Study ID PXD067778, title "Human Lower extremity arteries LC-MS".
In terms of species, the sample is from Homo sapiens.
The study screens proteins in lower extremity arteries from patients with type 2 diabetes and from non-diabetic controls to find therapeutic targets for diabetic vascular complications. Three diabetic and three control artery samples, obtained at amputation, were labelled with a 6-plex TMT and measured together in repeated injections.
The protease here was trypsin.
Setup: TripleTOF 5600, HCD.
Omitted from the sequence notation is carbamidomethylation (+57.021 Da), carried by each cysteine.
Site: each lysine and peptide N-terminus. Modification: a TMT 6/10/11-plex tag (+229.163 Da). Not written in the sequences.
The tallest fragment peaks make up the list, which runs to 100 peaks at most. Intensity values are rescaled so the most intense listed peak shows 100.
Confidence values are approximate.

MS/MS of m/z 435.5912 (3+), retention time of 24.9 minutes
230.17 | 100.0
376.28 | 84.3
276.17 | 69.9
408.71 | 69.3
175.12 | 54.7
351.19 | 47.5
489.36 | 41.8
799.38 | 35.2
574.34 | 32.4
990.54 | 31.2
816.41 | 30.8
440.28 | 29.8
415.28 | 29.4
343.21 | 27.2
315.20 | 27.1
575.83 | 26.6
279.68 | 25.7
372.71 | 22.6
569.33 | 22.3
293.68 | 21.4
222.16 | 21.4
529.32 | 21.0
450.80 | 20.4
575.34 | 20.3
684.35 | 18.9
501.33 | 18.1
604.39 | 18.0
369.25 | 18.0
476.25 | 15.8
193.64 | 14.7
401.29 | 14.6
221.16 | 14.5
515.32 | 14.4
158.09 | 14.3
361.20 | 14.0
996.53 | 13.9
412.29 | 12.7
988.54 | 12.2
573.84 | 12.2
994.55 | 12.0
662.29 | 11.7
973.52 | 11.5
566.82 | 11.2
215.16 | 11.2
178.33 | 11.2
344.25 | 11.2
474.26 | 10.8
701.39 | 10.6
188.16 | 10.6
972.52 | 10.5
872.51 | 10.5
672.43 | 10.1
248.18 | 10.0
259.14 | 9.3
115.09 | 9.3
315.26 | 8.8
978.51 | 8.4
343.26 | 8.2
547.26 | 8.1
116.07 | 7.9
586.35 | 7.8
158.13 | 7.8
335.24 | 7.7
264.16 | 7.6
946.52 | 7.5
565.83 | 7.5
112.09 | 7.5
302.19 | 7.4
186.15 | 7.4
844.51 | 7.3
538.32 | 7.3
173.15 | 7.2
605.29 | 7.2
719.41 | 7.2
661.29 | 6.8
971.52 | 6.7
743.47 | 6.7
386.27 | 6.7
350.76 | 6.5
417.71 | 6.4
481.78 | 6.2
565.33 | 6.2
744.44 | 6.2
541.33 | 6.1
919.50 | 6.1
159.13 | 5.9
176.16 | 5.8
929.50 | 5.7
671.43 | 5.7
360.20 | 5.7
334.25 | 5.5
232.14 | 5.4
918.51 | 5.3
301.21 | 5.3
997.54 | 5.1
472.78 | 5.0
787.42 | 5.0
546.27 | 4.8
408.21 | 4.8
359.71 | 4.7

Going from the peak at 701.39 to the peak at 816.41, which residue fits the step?
They sit 115.02 apart, and that matches aspartate (D) (residue mass 115.03).

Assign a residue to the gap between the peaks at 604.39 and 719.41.
Subtraction gives 115.02, which matches the residue mass of aspartate (D) (115.03).

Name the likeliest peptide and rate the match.
1) RAEDDLK (99%)

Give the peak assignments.
* 112.09 = imm R-NH3
* 193.64 = b1++
* 230.17 = cleaved tag
* 293.68 = b3++
* 351.19 = b4++
* 376.28 = y1
* 408.71 = b5++
* 440.28 = b2-NH3
* 489.36 = y2
* 569.33 = b3-NH3
* 586.35 = b3
* 604.39 = y3
* 684.35 = b4-NH3
* 701.39 = b4
* 719.41 = y4
* 799.38 = b5-NH3
* 816.41 = b5
* 919.50 = y6
* 929.50 = b6

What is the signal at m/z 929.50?
m/z 929.50 corresponds to b6, i.e. the first 6 residues (RAEDDL), charge 1+.